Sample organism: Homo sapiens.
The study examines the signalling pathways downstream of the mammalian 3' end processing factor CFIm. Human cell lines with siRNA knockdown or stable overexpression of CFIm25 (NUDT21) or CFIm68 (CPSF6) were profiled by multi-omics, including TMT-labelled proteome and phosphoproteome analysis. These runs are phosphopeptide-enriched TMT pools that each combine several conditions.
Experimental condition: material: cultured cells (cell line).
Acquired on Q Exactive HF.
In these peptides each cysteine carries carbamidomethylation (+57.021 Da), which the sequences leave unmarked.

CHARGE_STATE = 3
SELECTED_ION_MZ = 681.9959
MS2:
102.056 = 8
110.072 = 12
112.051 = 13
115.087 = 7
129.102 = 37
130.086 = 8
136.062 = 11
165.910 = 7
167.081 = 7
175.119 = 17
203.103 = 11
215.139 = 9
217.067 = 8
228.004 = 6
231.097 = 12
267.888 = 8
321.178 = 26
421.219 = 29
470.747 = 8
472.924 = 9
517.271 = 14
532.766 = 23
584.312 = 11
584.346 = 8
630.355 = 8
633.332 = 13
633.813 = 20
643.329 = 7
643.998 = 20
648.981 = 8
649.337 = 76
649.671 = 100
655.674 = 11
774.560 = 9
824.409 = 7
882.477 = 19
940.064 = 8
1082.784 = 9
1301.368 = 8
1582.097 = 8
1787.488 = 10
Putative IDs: unidentified
Neutral mass: 2042.966 Da